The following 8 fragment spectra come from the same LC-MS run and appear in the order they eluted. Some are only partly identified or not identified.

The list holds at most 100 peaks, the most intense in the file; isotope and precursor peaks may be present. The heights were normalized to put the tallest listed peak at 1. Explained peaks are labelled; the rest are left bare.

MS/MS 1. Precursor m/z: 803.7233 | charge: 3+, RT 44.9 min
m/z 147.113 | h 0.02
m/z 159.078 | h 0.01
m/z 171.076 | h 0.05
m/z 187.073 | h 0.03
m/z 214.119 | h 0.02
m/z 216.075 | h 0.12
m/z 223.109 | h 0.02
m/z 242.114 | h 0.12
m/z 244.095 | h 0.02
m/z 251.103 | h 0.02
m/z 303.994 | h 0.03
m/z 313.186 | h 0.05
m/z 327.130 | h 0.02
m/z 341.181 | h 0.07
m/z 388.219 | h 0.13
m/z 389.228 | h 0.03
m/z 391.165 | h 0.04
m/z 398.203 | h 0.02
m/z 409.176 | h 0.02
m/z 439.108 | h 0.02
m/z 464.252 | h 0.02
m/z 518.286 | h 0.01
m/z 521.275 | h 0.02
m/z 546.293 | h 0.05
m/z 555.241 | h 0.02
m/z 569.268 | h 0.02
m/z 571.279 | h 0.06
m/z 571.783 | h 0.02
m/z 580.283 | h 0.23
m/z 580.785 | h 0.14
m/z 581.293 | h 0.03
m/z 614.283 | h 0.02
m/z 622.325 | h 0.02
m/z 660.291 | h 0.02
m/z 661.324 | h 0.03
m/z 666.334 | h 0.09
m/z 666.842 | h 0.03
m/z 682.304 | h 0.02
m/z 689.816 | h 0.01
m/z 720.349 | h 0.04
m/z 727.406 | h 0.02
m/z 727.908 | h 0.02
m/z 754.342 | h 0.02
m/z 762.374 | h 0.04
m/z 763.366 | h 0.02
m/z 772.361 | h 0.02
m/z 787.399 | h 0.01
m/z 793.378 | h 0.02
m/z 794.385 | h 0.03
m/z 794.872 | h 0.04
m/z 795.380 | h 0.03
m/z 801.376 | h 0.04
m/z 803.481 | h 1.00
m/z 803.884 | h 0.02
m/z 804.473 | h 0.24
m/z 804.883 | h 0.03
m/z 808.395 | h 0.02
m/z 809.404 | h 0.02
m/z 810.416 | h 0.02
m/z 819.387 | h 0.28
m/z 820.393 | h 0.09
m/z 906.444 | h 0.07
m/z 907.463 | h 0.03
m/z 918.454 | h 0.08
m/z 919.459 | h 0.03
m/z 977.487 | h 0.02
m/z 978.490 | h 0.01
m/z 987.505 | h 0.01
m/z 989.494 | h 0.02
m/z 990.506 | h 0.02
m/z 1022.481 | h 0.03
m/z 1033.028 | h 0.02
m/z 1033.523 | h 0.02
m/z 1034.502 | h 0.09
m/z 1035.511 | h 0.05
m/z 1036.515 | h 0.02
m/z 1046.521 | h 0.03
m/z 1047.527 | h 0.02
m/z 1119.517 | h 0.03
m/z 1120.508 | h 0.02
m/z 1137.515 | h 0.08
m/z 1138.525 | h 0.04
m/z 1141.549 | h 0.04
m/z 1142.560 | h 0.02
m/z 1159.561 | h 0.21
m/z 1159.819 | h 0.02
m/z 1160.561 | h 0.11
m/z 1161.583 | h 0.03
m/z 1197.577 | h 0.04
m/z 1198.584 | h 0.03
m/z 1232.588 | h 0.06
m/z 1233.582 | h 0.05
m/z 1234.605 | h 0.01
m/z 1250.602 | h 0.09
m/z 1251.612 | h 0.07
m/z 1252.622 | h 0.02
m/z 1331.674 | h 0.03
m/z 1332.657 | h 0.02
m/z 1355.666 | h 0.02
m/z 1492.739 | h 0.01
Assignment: no peptide assigned

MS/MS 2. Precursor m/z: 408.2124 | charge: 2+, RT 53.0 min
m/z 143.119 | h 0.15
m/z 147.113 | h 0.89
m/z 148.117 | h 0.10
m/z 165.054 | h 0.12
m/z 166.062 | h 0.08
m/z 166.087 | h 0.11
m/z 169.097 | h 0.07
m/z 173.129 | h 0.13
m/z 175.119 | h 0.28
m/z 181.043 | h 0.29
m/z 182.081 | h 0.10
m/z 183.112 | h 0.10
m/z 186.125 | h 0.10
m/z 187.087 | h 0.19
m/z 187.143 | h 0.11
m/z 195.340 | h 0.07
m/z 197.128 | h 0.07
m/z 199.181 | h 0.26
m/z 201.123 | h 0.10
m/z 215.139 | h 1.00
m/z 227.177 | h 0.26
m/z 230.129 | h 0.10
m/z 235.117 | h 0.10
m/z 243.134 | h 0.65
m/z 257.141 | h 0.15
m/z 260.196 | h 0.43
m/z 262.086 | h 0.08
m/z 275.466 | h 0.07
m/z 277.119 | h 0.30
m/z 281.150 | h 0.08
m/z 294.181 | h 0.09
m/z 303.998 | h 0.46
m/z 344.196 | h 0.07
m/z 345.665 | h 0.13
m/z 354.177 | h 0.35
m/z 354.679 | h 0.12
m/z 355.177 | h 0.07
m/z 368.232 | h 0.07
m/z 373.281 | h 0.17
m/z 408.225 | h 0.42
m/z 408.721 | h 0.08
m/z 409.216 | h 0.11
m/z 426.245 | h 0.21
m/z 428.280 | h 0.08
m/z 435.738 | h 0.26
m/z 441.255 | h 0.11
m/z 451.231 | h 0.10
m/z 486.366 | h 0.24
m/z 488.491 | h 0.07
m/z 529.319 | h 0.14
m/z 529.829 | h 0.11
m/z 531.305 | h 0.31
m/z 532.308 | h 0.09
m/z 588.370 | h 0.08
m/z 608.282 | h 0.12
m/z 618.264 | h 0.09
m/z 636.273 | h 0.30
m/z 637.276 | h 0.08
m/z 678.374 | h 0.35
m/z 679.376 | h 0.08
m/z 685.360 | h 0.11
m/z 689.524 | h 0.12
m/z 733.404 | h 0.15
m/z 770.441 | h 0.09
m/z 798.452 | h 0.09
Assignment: no reliable match

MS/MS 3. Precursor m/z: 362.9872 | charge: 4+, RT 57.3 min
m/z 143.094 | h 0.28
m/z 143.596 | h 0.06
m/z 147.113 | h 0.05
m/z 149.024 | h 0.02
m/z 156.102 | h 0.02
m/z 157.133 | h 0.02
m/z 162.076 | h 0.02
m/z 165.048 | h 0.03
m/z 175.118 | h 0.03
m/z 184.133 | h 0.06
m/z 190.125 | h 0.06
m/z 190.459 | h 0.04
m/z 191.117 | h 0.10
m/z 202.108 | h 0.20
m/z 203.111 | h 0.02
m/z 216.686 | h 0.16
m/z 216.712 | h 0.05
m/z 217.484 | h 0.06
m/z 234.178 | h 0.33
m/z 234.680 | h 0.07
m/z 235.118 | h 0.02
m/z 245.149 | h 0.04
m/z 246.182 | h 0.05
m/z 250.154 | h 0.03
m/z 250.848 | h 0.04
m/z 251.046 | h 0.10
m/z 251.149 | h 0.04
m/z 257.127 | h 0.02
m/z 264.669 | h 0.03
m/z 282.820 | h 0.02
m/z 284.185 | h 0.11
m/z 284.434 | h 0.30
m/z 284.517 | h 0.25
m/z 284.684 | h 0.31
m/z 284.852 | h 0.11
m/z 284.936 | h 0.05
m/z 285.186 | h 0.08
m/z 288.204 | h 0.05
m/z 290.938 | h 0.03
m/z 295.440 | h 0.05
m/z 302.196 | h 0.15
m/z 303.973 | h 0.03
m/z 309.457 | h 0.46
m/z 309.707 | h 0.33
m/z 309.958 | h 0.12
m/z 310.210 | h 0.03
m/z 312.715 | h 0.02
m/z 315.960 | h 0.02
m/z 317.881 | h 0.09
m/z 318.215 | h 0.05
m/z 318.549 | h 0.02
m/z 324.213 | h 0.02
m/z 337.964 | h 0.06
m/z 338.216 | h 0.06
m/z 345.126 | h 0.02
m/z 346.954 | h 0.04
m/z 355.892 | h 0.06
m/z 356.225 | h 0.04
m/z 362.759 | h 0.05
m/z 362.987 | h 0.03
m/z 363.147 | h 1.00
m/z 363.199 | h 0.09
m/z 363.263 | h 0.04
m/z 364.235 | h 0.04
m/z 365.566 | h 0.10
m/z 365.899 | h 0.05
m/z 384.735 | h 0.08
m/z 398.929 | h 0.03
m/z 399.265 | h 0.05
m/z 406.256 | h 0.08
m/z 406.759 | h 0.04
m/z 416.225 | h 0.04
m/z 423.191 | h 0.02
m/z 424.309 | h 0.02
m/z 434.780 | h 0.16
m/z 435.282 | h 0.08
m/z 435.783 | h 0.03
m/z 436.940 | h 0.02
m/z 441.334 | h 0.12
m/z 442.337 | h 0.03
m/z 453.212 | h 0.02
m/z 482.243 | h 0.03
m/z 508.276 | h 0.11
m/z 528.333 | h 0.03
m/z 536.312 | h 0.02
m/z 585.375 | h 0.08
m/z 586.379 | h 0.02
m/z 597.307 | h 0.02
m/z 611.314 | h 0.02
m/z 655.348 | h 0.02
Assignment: no confident match

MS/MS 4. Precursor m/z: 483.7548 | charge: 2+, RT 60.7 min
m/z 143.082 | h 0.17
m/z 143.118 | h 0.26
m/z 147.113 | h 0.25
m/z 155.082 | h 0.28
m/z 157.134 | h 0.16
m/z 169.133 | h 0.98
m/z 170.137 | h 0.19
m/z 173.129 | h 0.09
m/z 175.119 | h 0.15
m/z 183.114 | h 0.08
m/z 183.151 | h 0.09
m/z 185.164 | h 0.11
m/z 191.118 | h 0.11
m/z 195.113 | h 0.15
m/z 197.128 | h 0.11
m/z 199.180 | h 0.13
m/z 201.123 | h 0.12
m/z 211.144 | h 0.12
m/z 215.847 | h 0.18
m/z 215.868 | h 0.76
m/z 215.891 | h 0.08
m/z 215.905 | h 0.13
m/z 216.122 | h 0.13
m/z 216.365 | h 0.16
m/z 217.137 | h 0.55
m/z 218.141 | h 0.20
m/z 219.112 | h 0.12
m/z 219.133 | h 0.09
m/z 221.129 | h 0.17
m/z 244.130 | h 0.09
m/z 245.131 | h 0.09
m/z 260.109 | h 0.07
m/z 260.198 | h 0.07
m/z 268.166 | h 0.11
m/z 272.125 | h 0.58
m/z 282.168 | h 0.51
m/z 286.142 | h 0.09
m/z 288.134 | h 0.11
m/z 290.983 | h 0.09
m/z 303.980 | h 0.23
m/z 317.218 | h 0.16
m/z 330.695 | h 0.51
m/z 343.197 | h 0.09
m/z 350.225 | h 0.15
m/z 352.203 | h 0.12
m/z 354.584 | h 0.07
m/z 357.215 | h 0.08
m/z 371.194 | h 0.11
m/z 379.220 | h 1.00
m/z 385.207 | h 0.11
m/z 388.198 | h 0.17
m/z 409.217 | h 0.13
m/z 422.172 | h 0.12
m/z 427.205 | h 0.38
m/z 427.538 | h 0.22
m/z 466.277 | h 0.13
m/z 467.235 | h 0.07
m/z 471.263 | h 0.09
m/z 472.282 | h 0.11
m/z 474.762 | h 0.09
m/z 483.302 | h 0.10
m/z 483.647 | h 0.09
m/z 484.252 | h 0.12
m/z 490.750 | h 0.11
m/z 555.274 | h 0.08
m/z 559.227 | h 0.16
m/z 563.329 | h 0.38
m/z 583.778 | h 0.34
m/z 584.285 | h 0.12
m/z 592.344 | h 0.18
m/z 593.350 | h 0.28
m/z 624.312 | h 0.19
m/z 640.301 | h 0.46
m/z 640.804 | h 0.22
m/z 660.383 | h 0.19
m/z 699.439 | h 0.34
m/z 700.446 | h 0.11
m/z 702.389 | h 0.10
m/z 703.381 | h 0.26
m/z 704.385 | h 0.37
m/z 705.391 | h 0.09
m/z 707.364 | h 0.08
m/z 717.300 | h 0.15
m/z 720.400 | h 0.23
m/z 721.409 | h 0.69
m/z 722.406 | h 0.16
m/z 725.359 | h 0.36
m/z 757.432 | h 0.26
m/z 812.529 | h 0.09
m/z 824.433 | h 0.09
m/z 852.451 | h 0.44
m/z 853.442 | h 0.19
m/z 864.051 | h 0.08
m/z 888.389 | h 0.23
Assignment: none found

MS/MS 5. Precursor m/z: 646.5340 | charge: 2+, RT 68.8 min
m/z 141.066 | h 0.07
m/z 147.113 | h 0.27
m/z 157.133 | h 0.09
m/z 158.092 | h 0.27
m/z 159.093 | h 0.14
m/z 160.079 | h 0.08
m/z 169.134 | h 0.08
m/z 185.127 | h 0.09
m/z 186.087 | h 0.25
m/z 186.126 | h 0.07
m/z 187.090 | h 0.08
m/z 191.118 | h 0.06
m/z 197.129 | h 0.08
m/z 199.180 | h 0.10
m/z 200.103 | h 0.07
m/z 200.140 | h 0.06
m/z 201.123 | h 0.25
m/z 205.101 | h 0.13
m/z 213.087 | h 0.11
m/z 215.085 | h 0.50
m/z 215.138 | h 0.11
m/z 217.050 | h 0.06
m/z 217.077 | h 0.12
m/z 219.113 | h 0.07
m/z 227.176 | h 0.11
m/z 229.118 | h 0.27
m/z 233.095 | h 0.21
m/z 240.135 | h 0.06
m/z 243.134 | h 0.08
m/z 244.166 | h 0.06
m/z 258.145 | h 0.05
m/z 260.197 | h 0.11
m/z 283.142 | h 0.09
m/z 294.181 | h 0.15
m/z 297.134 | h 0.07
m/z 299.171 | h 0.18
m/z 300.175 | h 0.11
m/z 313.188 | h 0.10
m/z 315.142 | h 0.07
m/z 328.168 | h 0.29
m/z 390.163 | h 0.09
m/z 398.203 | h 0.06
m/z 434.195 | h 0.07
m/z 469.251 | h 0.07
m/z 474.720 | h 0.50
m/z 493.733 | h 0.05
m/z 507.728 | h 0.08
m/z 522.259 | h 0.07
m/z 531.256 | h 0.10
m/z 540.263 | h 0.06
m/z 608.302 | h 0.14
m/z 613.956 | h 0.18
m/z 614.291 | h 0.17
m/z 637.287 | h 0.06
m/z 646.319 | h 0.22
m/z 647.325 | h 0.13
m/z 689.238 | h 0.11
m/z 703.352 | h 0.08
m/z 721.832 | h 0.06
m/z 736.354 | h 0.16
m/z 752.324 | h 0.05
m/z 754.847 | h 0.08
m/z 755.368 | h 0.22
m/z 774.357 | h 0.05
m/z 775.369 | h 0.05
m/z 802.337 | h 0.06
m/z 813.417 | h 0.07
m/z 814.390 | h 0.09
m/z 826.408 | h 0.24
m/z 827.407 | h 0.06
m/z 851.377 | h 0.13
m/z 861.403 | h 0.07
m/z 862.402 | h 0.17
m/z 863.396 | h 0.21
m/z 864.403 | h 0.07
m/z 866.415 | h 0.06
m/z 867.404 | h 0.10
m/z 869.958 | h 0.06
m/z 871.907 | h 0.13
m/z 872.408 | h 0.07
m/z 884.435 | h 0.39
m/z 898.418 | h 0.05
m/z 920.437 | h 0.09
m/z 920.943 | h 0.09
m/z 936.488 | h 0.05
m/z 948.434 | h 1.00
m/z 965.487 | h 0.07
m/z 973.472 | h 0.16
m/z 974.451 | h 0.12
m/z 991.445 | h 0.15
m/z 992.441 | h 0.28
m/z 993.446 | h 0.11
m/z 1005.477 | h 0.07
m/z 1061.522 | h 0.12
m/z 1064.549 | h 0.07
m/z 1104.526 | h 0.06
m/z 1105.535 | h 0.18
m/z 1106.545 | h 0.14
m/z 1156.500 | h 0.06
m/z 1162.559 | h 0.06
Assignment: no peptide assigned

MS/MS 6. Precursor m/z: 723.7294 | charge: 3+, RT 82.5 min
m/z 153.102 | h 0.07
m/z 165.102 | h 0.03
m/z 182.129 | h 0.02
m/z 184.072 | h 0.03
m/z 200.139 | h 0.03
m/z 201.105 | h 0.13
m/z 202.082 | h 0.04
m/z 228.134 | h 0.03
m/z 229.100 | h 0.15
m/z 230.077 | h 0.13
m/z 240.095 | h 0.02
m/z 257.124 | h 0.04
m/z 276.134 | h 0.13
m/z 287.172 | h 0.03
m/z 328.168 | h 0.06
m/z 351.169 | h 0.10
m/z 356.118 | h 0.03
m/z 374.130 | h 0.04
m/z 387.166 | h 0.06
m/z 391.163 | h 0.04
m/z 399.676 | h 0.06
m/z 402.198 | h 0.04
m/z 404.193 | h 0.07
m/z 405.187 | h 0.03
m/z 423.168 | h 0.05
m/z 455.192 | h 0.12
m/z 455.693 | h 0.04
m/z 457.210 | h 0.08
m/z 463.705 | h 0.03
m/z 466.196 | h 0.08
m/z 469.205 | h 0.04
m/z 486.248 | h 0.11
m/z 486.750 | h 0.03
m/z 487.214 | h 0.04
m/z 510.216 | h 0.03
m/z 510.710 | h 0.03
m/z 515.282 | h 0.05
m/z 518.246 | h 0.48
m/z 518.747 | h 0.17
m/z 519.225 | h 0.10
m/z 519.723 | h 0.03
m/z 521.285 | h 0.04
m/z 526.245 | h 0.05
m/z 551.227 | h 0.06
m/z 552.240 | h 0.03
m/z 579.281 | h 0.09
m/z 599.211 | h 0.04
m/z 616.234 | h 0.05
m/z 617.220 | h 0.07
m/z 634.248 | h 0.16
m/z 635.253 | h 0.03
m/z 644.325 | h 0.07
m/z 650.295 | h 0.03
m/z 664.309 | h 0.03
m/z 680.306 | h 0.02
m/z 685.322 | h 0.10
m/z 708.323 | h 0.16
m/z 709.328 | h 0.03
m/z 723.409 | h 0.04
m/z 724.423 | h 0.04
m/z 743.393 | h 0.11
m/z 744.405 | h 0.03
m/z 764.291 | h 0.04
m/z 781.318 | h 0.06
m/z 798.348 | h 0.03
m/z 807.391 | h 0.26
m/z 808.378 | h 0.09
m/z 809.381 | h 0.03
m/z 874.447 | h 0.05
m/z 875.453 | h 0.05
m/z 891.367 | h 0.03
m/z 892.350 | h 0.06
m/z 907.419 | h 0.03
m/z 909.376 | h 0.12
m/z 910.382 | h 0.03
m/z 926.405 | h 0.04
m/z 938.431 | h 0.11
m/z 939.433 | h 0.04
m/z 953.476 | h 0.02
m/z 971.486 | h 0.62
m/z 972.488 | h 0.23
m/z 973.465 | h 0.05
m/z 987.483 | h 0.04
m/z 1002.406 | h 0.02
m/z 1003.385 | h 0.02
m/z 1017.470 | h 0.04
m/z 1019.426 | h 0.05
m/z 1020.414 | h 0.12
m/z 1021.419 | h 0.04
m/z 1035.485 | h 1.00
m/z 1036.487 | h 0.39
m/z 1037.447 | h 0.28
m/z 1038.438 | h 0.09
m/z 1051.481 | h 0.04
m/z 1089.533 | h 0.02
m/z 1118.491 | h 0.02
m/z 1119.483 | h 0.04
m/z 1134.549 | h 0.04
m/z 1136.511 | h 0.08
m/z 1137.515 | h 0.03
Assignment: no reliable match

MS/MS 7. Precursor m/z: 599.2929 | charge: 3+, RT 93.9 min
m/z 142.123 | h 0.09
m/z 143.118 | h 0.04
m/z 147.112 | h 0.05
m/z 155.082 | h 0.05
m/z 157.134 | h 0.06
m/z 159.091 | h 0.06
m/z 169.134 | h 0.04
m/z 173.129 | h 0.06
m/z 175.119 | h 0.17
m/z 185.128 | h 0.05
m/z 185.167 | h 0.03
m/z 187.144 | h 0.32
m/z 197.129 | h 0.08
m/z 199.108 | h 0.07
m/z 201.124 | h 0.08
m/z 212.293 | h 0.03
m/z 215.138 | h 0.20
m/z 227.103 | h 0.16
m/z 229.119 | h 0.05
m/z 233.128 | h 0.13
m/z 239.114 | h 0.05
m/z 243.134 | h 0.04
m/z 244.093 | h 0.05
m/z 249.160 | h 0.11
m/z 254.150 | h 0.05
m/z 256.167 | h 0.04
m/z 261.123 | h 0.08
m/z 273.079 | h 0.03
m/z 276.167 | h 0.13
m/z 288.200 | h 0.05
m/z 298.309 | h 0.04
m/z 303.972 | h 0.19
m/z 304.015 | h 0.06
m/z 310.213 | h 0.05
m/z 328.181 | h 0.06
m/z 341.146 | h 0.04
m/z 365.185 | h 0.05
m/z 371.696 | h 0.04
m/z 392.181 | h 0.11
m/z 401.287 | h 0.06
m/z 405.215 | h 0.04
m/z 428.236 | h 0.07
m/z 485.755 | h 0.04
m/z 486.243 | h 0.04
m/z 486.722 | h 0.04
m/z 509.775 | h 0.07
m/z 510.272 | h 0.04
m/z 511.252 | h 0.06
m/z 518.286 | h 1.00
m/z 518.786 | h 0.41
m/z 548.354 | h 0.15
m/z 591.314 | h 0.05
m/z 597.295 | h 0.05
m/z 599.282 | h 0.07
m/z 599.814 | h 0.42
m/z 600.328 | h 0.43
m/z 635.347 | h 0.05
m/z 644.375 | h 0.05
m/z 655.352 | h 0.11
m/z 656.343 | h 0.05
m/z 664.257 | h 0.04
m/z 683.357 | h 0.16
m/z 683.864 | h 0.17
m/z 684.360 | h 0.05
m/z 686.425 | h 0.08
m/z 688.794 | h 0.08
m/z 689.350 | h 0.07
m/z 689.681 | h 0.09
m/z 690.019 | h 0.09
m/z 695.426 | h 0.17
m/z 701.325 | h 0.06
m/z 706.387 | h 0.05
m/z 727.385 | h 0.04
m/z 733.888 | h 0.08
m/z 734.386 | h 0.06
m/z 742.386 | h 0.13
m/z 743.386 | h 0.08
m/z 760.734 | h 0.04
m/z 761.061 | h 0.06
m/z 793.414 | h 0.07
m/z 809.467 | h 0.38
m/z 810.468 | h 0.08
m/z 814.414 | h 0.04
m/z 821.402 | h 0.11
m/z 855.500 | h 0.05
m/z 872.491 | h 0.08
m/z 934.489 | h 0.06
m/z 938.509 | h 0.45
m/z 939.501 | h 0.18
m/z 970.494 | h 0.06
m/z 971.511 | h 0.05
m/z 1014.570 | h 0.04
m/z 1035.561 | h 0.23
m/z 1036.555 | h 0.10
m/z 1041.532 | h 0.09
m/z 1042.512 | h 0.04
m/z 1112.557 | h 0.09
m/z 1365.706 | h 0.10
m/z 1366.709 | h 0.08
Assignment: no reliable match
Seems to contain ions of: LTLYDIAHTPGVAADLSHIETR (4+, m/z 599.07): y1+ = 175.119; b2+ = 215.138; y2+ = 276.167; y5+ = 655.352; y6+ = 742.386; y8+ = 970.494; y9+ = 1041.532; y13+ = 1365.706

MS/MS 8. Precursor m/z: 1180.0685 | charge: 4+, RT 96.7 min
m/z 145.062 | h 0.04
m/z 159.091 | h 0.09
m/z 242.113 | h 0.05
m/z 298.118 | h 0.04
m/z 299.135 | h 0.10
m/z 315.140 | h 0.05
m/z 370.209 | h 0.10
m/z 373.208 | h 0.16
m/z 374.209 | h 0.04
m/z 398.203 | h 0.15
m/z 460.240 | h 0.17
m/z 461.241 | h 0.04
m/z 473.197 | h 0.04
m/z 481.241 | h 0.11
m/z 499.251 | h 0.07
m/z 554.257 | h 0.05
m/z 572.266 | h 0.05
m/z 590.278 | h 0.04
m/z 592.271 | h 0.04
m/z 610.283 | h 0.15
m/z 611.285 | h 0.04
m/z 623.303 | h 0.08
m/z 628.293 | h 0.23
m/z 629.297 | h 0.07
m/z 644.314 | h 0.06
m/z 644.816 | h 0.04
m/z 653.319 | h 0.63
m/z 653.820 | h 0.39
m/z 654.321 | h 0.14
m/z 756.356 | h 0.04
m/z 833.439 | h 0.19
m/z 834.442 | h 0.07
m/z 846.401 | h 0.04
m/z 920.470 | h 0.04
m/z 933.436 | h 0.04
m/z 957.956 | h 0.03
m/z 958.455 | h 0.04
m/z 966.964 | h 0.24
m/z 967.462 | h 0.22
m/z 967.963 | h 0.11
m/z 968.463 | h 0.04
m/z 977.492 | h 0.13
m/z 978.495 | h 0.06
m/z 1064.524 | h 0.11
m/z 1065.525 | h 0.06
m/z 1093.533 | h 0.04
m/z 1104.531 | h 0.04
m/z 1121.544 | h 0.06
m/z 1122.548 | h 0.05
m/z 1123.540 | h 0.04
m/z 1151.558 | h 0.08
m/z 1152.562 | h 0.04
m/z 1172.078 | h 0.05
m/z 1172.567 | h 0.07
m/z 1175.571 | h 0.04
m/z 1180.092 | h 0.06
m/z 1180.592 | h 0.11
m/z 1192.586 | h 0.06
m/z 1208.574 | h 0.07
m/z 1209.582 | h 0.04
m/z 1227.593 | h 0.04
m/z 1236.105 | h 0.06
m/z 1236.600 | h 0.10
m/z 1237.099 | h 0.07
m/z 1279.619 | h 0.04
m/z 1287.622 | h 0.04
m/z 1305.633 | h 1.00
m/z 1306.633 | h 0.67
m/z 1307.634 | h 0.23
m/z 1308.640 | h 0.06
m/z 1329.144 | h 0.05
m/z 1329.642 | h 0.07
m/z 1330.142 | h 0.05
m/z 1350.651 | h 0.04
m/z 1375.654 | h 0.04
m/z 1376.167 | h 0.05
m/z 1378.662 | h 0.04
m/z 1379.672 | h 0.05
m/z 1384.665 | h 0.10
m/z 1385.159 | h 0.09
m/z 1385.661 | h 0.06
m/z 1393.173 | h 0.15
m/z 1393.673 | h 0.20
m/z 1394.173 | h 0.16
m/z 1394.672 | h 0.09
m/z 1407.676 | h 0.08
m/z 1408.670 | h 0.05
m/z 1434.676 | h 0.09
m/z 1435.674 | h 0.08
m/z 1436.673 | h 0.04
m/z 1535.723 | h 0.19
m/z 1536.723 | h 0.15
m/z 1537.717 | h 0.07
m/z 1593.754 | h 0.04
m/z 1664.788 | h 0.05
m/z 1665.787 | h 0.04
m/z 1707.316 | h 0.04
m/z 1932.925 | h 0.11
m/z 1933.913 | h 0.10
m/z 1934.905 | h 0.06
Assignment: unassigned

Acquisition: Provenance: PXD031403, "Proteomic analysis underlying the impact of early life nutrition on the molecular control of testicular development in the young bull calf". Taxon: Bos taurus. Sample details: material: testes parenchyma. The protein sample was treated with trypsin for digestion. Fragmentation by HCD; spectra measured on Q Exactive.